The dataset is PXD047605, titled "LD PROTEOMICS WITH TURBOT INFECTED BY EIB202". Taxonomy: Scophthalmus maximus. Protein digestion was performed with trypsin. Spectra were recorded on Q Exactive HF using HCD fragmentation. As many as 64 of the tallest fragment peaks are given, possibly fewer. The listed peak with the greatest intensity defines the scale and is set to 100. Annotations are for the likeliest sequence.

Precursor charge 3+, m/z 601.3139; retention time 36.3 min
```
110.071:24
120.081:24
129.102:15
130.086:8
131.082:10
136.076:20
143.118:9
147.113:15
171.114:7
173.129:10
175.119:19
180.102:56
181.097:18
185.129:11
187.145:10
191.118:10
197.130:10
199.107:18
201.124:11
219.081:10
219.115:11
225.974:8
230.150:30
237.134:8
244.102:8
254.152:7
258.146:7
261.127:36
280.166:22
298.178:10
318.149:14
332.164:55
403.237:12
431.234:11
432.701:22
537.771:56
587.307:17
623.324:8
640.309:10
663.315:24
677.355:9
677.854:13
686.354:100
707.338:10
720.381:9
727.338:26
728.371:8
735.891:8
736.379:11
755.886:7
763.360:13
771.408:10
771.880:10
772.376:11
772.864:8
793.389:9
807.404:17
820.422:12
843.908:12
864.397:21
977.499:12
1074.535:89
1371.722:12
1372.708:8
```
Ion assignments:
175.119,y1
640.309,y6
727.338,y7
864.397,y8
432.701,y8(2+)
1074.535,y10
537.771,y10(2+)
587.307,y11(2+)
1371.722,y13
686.354,y13(2+)
735.891,y14(2+)
771.408,y15(2+)
261.127,b2
332.164,b3
431.234,b4
677.355,y13-18(2+)
197.130,b2-64
403.237,a4
143.118,int. AV-28
171.114,int. AV
173.129,int. TV-28
181.097,int. PT-18
199.107,int. PT
201.124,int. TV
219.081,int. M[+15.9949]A
280.166,int. VPT-18
298.178,int. VPT
318.149,int. M[+15.9949]AV
110.071,imm H
120.081,imm F
677.854,y13-18(2+) 13C
Best candidate: IM[+15.9949]AVPTVPLHSSGFSSR (0.99)
PTMs: oxidation on M2
Calculated mass: 1800.9193 Da
Matched intensity: 63%
Bonds covered: 9 of 16
Precursor neutral mass: 1800.920 Da
Order not fixed by the main ion series: I1-M2, P5-T6, P8-L9, S12-S16